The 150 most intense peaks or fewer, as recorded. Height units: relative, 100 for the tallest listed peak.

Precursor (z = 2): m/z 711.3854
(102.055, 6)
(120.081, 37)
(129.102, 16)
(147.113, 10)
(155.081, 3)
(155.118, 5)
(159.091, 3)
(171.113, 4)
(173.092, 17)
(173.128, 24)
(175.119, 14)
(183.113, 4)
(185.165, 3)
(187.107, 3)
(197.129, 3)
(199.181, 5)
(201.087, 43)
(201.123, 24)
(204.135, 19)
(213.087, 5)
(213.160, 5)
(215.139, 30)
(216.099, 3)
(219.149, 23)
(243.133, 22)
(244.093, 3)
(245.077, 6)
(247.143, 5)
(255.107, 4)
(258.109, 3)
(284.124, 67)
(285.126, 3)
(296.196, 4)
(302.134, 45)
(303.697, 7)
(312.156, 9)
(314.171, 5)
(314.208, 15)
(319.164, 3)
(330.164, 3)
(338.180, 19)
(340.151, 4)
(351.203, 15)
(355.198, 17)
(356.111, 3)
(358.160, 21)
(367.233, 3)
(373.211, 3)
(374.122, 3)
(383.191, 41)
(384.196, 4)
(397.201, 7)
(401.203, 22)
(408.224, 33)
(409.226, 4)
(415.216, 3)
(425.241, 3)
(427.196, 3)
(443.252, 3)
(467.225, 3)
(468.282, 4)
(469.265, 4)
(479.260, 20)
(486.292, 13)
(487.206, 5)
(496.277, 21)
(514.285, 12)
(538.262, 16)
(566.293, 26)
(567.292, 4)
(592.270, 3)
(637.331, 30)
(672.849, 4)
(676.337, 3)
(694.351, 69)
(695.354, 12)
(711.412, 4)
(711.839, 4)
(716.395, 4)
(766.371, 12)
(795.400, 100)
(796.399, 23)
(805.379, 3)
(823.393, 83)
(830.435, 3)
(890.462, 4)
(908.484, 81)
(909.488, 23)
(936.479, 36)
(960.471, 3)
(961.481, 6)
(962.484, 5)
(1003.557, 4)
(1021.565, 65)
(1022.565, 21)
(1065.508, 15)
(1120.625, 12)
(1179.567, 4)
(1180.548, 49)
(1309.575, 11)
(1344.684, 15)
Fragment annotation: 147.113: y1 +K | 204.135: y2 +G | 351.203: y3 +F | 408.224: y4 +G | 479.260: y5 +A | 566.293: y6 +S | 637.331: y7 +A | 694.351: y8 +G | 795.400: y9 +T | 908.484: y10 +I | 1021.565: y11 +L | 1120.625: y12 +V | 201.087: b2 +AE | 302.134: b3 +T | 401.203: b4 +V | 514.285: b5 +L | 129.102: y1-H2O | 187.107: y2-NH3 | 676.337: y8-H2O | 1003.557: y11-H2O | 284.124: b3-H2O | 383.191: b4-H2O | 496.277: b5-H2O | 173.092: a2 | 486.292: a5 | 173.128: int TV-CO | 183.113: int TV-H2O | 185.165: int VL-CO | 197.129: int IT-H2O | 201.123: int TV | 213.160: int VL | 215.139: int IT | 216.099: int GAS | 296.196: int TVL-H2O | 312.156: int ETV-H2O | 314.208: int TVL | 330.164: int ETV | 443.252: int ETVL | 102.055: immonium E | 120.081: immonium F | 285.126: b3-H2O M+1 | 384.196: b4-H2O M+1 | 409.226: y4 M+1 | 567.292: y6 M+1 | 695.354: y8 M+1 | 796.399: y9 M+1 | 909.488: y10 M+1 | 1022.565: y11 M+1
Best candidate: AETVLITGASAGFGK (secure)
Molecular formula: C63H104N16O21
Monoisotopic mass: 1420.7562 Da
Bond coverage: 13 of 14
Protein match: SDR family oxidoreductase (IGS65_003040, A0AAX1K411)
Position in protein: 2-16
Organism: Streptococcus mutans
Residues the ladder does not order: A1-E2

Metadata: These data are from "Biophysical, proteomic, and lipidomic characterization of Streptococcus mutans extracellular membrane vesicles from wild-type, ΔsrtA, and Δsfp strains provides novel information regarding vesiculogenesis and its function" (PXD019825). Biological source: Streptococcus mutans serotype C. Protein digestion was performed with trypsin. Instrument used: Q Exactive HF.